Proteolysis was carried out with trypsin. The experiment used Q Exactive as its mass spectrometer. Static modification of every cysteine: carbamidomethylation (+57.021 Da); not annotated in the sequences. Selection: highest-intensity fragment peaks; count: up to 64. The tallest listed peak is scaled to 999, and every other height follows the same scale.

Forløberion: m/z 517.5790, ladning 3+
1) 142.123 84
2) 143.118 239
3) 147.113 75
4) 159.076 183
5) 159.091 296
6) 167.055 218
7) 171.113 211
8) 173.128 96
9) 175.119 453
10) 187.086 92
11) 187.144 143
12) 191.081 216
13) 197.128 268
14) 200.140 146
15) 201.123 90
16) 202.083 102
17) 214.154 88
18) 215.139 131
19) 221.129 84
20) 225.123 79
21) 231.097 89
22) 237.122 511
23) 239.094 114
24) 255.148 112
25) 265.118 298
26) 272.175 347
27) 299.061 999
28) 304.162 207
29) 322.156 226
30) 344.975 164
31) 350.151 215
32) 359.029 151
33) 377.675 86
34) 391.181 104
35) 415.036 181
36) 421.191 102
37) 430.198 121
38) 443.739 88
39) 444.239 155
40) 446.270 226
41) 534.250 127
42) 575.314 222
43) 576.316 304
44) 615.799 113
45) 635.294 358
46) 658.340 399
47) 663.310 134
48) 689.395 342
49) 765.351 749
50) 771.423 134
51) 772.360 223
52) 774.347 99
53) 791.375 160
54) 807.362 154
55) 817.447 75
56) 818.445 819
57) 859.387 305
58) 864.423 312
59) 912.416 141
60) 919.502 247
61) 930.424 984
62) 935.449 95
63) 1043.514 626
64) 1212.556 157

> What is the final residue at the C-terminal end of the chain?
Arginine (R).

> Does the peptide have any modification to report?
No.

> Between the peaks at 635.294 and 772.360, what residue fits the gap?
gap=137.066; residue=histidine (H); residue mass=137.059

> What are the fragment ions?
159.076 = b2, 159.091 = immonium W, 175.119 = y1, 304.162 = y2, 377.675 = y6-H2O 2+, 421.191 = y7-H2O 2+, 430.198 = y7 2+, 534.250 = y4, 635.294 = y5, 772.360 = y6, 859.387 = y7, 912.416 = y8-H2O, 930.424 = y8, 1043.514 = y9, 1212.556 = y10-NH3

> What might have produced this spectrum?
SAYWIASHTTEER
Certainty: high

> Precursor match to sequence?
Theoretical m/z 517.5793; mass error -0.6 ppm.

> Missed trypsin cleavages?
Missed sites: 0.